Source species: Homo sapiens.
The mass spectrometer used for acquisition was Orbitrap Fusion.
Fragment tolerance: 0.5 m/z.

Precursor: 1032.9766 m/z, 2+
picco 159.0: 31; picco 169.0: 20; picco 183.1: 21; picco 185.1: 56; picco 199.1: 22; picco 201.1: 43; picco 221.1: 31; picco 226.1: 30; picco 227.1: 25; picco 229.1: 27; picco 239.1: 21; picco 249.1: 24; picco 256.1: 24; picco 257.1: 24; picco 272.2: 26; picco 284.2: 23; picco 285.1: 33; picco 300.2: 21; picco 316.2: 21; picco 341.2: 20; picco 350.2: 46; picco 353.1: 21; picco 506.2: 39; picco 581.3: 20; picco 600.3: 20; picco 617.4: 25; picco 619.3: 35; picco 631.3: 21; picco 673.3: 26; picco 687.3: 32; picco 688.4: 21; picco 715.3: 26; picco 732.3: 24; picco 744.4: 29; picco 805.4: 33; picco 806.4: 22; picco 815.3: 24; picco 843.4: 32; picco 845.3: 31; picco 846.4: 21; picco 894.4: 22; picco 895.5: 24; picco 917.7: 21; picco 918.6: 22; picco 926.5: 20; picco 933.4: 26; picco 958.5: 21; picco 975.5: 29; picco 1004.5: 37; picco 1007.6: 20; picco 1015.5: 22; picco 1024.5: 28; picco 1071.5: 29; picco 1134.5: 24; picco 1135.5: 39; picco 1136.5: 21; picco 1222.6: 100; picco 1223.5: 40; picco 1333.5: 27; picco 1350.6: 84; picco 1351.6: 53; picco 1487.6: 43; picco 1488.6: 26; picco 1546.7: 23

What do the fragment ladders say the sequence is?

The precursor has m/z 1032.9766 and charge 2+, which gives a neutral mass of 2063.939 Da.

Starting from water plus a proton (19.018), the y series reads from the C-terminus:
y 185.1: +166.1 = a gap, not read here
y 272.2: +87.1 = S
y 506.2: +234.0 = a gap consistent with A + Y, or F + S, or H + P, or M(+15.99) + S
y 619.3: +113.1 = L/I
y 805.4: +186.1 = W
y 933.4: +128.0 = K/Q
y 1004.5: +71.1 = A
y 1135.5: +131.0 = M
y 1222.6: +87.1 = S
y 1350.6: +128.0 = K/Q
y 1487.6: +137.0 = H
From the final y ion to the whole peptide (MH+): 577.3 = a gap, not read here

For the b series, read from the N-terminus and start from a proton (1.007):
b2 229.1: +228.1 = a gap consistent with D + L/I, or E + V, or M + P, or N + N
b3 316.2: +87.1 = S
b 715.3: +399.1 = a gap, not read here
b 843.4: +128.1 = K/Q

From b 316.2, y 1487.6 and the neutral mass: 262.2 = a gap consistent with D + F, or D + M(+15.99), or M + M, or V + Y

These steps get as far as (228.1 Da)S(262.2 Da)H(K/Q)SMA(K/Q)WL(234.0 Da)S(166.1 Da), leaving the gaps open. L is written for L/I.

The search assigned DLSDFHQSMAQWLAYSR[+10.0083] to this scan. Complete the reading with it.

228.1: DL, 228.111 by calculation
262.2: DF, 262.095 by calculation
234.0: AY, 234.100 by calculation
166.1: R[+10.0083], 166.109 by calculation
Total: 2063.940 Da calculated, 2063.939 Da from the precursor.

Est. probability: 99%
Assigned peaks: {"185.1": "y1", "272.2": "y2", "506.2": "y4", "619.3": "y5", "805.4": "y6", "933.4": "y7", "1004.5": "y8", "1135.5": "y9", "1222.6": "y10", "1350.6": "y11", "1487.6": "y12", "744.4": "y12++", "975.5": "y16++", "229.1": "b2", "316.2": "b3", "715.3": "b6", "843.4": "b7", "1333.5": "y11-NH3", "201.1": "a2", "687.3": "a6", "815.3": "a7", "159.0": "imm W", "806.4": "y6 isotope", "1136.5": "y9 isotope", "1223.5": "y10 isotope", "1351.6": "y11 isotope", "1488.6": "y12 isotope"}